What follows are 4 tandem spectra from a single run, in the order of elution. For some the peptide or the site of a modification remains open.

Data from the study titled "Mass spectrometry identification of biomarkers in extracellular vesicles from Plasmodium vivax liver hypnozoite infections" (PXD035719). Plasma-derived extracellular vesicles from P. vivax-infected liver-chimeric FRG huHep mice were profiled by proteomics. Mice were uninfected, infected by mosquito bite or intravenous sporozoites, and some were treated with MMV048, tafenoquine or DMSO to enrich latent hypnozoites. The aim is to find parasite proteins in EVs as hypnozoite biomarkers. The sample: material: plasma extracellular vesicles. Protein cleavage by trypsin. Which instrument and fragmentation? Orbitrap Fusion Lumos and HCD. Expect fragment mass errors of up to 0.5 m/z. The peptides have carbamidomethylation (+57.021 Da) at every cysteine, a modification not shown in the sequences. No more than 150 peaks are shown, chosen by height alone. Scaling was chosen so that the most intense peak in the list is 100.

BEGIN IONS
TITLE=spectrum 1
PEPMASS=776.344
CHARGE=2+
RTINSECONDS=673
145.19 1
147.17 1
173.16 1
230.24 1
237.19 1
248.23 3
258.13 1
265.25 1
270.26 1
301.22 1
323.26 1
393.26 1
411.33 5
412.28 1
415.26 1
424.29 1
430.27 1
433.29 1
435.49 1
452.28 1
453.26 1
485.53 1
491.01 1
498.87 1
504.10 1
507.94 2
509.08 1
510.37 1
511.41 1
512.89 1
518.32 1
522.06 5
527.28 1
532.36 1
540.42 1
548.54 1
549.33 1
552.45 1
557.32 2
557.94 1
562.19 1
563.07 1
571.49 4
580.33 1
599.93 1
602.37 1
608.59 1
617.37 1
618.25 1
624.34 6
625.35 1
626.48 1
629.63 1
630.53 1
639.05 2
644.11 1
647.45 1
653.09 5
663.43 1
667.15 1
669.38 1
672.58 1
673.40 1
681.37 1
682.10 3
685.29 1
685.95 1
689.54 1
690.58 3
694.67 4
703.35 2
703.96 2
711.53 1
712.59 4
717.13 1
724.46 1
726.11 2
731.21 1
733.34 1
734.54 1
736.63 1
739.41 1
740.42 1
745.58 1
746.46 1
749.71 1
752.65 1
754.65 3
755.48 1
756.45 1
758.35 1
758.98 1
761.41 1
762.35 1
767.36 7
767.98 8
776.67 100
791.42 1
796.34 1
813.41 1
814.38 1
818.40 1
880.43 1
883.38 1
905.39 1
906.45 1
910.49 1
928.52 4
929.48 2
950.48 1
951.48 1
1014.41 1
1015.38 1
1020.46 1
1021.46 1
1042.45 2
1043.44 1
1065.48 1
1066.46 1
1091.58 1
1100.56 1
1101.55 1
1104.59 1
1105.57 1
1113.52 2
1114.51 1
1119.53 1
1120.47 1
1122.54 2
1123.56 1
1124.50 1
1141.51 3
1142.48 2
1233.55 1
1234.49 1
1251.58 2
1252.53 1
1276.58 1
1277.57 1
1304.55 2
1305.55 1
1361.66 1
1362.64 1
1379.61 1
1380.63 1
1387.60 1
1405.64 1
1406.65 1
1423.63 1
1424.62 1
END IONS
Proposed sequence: TAQEGDHGSHVYTK + a sodium ion in place of a proton (+21.982 Da) (site open)
How sure: fairly confident
Neutral mass: 1550.673 Da
Fragment matches: 145.19 a2 | 147.17 y1 | 173.16 b2 | 230.24 y2-H2O | 248.23 y2 | 301.22 b3 | 393.26 y3-H2O | 411.33 y3 | 430.27 b4 | 510.37 y4 | 511.41 y4 13C | 571.49 b11(2+) | 624.34 b6 | 625.35 b6 13C | 647.45 y5 | 653.09 b12(2+) | 681.37 y12-H2O(2+) | 690.58 y12(2+) | 703.35 b13(2+) | 726.11 y13(2+) | 733.34 a7 | 761.41 b7 | 762.35 b7 13C | 767.36 precursor-H2O(2+) | 791.42 y7 | 818.40 b8 | 905.39 b9 | 906.45 b9 13C | 910.49 y8-H2O | 928.52 y8 | 929.48 y8 13C | 1014.41 a10 | 1042.45 b10 | 1043.44 b10 13C | 1065.48 y9 | 1066.46 y9 13C | 1104.59 y10-H2O | 1113.52 a11 | 1122.54 y10 | 1123.56 y10 13C | 1141.51 b11 | 1142.48 b11 13C | 1233.55 y11-H2O | 1234.49 y11-H2O 13C | 1251.58 y11 | 1252.53 y11 13C | 1276.58 a12 | 1304.55 b12 | 1305.55 b12 13C | 1361.66 y12-H2O | 1362.64 y12-NH3 | 1379.61 y12 | 1380.63 y12 13C | 1387.60 b13-H2O | 1405.64 b13 | 1406.65 b13 13C

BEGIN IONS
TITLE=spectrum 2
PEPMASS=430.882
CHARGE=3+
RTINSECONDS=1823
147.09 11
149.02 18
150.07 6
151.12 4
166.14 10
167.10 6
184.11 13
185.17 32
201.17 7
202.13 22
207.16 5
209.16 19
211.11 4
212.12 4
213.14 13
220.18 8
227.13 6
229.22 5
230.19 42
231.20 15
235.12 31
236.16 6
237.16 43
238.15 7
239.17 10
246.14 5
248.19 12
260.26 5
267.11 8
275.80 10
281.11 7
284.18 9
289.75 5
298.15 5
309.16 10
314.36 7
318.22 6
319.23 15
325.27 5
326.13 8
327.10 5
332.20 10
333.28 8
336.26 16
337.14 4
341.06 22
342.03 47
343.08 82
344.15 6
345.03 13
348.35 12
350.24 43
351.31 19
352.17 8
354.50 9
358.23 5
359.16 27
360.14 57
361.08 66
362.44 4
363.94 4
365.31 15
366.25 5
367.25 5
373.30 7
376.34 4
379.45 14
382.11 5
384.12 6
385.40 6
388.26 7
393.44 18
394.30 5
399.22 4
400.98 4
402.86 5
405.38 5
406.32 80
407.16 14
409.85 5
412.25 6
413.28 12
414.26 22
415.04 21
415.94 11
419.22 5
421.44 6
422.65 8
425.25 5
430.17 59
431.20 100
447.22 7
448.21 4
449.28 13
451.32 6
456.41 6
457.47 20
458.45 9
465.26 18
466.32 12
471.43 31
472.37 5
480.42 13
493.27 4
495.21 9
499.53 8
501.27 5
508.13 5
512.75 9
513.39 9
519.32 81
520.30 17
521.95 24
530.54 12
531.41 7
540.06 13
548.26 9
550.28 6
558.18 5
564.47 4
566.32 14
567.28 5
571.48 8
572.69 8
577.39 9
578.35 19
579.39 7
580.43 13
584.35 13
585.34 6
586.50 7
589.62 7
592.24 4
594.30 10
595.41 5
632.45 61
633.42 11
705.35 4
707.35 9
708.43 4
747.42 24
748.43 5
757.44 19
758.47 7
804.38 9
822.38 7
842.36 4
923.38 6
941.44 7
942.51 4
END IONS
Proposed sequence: LVHVEEPHTET
How sure: confident
Explained intensity: 16%
Bonds covered: 8 of 10
Neutral mass: 1289.624 Da
Termini: one end was not made by the enzyme
Fragment matches: 185.17 a2 | 213.14 b2 | 332.20 b3-H2O or y3-H2O | 348.35 b9(3+) or y6-H2O(2+) | 350.24 y3 or b3 | 354.50 b6(2+) or y9-H2O(3+) | 360.14 y9(3+) | 449.28 b4 | 471.43 y8(2+) or b8(2+) | 521.95 b9(2+) | 540.06 y9(2+) | 578.35 b5 | 579.39 b5 13C | 584.35 y5 | 585.34 y5 13C | 586.50 b10(2+) | 589.62 y10(2+) | 707.35 b6 | 708.43 b6 13C | 804.38 b7 | 842.36 y7

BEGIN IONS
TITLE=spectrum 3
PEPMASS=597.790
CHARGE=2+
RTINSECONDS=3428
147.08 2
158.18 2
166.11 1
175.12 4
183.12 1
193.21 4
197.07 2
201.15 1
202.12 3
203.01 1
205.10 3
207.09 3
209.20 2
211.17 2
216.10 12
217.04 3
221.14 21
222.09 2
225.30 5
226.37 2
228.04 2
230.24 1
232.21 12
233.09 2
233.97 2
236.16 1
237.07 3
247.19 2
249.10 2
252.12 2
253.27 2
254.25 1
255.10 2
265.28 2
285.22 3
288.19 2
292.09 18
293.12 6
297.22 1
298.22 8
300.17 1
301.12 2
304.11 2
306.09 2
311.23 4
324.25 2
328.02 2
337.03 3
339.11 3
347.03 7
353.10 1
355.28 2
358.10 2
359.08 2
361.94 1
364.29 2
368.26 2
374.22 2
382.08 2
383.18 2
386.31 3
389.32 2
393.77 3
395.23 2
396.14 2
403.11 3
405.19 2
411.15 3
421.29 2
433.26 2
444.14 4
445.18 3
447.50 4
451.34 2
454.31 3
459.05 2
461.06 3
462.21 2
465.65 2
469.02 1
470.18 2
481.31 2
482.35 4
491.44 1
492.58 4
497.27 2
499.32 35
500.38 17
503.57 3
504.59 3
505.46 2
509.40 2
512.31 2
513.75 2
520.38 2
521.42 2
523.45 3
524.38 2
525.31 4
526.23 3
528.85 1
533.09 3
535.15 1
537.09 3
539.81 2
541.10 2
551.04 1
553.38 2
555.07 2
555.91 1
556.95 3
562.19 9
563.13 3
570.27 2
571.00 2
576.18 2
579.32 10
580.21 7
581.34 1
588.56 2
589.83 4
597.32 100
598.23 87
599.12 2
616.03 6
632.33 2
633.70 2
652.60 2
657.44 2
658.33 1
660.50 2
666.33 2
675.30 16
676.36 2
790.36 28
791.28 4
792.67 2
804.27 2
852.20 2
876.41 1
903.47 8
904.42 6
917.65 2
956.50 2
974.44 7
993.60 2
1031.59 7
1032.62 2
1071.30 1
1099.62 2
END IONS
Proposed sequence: YGALDLTNN[+0.9840]GR
How sure: confident
Explained intensity: 24%
Bonds covered: 10 of 10
Neutral mass: 1193.565 Da
Fragment matches: 175.12 y1 | 193.21 a2 | 221.14 b2 | 232.21 y2 | 292.09 b3 | 347.03 y3 | 405.19 b4 | 444.14 y4-NH3 | 461.06 y4 | 562.19 y5 | 563.13 y5 13C | 675.30 y6 | 676.36 y6 13C | 790.36 y7 | 791.28 y7 13C | 903.47 y8 | 904.42 y8 13C | 956.50 y9-H2O | 974.44 y9 | 1031.59 y10 | 1032.62 y10 13C

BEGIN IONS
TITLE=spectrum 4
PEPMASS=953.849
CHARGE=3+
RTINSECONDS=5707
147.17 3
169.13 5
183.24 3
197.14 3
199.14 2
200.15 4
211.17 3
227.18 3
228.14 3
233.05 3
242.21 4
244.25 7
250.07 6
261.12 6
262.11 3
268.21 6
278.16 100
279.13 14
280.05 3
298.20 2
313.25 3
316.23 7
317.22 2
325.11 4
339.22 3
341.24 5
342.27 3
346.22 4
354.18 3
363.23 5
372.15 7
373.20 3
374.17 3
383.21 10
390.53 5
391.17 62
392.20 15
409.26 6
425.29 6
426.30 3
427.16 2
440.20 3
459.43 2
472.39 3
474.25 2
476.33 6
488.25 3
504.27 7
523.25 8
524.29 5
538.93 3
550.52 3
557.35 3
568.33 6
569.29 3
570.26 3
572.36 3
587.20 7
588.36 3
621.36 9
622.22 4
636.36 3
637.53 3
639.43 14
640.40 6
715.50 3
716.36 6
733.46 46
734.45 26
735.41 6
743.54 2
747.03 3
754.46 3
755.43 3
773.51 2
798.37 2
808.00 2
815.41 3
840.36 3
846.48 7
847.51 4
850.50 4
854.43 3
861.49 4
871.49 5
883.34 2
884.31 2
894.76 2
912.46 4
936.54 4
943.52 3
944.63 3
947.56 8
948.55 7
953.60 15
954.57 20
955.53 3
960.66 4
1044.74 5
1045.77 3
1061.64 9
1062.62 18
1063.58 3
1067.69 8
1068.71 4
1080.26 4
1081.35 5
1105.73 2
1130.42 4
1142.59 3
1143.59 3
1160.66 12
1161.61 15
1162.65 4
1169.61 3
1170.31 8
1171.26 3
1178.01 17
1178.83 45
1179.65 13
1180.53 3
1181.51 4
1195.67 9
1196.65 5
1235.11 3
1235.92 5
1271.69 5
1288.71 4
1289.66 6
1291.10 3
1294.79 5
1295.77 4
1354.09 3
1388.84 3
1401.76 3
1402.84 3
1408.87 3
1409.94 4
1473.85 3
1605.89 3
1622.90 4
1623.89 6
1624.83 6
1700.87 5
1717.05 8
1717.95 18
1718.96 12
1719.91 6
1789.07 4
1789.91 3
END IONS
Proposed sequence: YNILPVADGKAPFALQVN[+0.9840]TLPLNFDK
How sure: leaning
Next best: YNILPVADGKAPFALQ[+0.9840]VNTLPLNFDK [doubtful]
Neutral mass: 2858.525 Da
Fragment matches (top candidate): 147.17 y1 | 261.12 b2-NH3 | 278.16 b2 | 363.23 a3 | 391.17 b3 | 409.26 y3 | 504.27 b4 | 523.25 y4 | 636.36 y5 | 716.36 y6-NH3 | 733.46 y6 | 734.45 y6 13C | 846.48 y7 | 847.51 y7 13C | 943.52 b9 | 947.56 y8 | 1062.62 y9 | 1063.58 y9 13C | 1142.59 b11 | 1161.61 y10 | 1162.65 y10 13C | 1178.83 y22(2+) | 1271.69 y11-H2O | 1289.66 y11 | 1473.85 y13 | 1717.95 y15 | 1718.96 y15 13C | 1789.07 y16 | 1789.91 y16 13C